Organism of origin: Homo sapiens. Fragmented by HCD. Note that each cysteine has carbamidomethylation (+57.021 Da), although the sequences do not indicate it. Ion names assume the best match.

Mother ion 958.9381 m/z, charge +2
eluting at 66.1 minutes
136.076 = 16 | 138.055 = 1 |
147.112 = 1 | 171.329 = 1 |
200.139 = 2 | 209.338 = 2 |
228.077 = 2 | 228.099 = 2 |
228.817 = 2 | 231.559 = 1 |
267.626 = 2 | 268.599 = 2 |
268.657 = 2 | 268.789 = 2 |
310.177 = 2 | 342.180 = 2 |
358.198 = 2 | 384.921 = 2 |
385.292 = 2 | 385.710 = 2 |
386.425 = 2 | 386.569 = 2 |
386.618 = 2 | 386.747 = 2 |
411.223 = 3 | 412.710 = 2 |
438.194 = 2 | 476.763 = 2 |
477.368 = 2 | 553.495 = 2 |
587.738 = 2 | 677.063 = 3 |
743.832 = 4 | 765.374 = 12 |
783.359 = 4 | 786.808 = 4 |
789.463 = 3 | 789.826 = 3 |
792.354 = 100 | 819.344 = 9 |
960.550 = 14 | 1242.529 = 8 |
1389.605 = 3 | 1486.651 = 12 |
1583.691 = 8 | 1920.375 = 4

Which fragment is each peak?
147.112 y1 +K
310.177 y2 +Y
411.223 y3 +T
765.374 y6 +PQE
1242.529 y10
1389.605 y11 +F
1486.651 y12 +P
743.832 y12 2+
1583.691 y13 +P
792.354 y13 2+
783.359 y13-H2O 2+
342.180 int. PPF
136.076 Y immonium

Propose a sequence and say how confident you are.
#1 IGYPPFCSETPQETYK (very strong)